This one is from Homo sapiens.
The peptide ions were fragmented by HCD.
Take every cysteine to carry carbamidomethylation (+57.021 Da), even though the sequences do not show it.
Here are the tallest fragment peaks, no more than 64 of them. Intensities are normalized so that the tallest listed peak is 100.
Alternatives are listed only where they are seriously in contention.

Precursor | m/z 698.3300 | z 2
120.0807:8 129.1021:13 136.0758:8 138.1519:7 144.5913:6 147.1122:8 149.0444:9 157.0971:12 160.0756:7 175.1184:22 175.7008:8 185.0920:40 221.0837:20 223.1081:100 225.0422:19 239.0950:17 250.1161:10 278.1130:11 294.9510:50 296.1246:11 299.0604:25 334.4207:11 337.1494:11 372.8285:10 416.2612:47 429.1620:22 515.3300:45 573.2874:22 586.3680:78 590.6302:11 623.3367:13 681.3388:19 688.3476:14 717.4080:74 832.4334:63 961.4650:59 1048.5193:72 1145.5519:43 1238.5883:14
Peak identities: 175.12: y1 | 416.26: y4 | 515.33: y5 | 586.37: y6 | 717.41: y7 | 832.43: y8 | 961.47: y9 | 1048.52: y10 | 1145.55: y11 | 573.29: y11^2+ | 223.11: a2 | 157.10: internal PS-CO | 185.09: internal PS | 429.16: internal PSED | 136.08: immonium Y
Ranked matches:
#1 SYPSEDMAVAVAR, probability 0.99
Formula: C59H94N16O21S | Error: -3.3 ppm | Cleavages seen: 9 of 12 | From protein: Sodium-coupled neutral amino acid transporter 7 (SLC38A7, Q9NVC3) | Precursor neutral mass: 1394.645 Da | Order not fixed by the main ion series: S1-Y2, A10-A12